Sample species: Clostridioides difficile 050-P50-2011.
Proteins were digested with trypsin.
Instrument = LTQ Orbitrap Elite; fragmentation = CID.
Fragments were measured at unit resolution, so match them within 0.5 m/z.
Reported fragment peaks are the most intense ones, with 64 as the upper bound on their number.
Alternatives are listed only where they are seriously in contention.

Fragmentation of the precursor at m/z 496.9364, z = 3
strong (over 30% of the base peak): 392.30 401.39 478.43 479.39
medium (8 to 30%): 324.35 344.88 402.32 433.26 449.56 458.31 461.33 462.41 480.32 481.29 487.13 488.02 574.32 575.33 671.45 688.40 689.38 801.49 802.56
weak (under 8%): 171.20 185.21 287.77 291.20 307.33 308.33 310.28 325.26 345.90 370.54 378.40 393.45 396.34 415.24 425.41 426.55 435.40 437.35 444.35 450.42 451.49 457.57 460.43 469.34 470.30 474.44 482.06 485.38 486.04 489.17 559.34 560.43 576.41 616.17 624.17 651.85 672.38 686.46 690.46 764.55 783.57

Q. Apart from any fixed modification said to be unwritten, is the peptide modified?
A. No, there is none to report.

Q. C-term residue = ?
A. Residue: lysine (K).

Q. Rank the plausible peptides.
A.
* IEAFLNPEDVTLK (prob. 0.99)

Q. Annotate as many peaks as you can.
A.
mz,ion
344.88,b6^2+
392.30,y7-18^2+
401.39,y7^2+
433.26,a4
458.31,y8^2+
460.43,y4
461.33,b4
462.41,b4 iso1
574.32,b5
575.33,y5
576.41,y5 iso1
688.40,b6 or y12^2+
801.49,y7
802.56,y7 iso1

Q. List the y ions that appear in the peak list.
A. y4, y5, y7 and y8.